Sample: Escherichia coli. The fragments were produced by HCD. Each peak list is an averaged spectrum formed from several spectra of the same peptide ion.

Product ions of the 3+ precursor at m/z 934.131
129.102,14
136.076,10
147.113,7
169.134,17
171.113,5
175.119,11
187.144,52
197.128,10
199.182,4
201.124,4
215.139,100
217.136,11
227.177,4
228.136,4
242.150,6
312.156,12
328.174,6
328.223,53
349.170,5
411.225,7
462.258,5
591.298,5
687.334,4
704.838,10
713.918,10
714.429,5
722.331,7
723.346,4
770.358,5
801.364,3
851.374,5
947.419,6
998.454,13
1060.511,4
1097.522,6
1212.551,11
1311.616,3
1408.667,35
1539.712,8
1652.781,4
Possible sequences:
1. E(-18.01)RMLMYKTIIMPVDVFEMELSDK: firm
PTMs: cyclisation to pyroglutamate on E1
Chemical formula: C125H202N28O36S4
Calculated mass: 2799.3719 Da
Intensity explained: 48%
Explained peaks: 147.113 -> y1 | 349.170 -> y3 | 462.258 -> y4 | 591.298 -> y5 | 722.331 -> y6 | 851.374 -> y7 | 998.454 -> y8 | 1097.522 -> y9 | 1212.551 -> y10 | 1311.616 -> y11 | 1408.667 -> y12 | 704.838 -> y12^2 | 1539.712 -> y13 | 770.358 -> y13^2 | 1652.781 -> y14 | 129.102 -> y1-H2O | 312.156 -> int(PVD) | 328.174 -> int(MPV) | 328.223 -> int(TII) | 411.225 -> int(PVDV) | 687.334 -> int(PVDVFE) | 136.076 -> Y immonium | 723.346 -> y6 isotope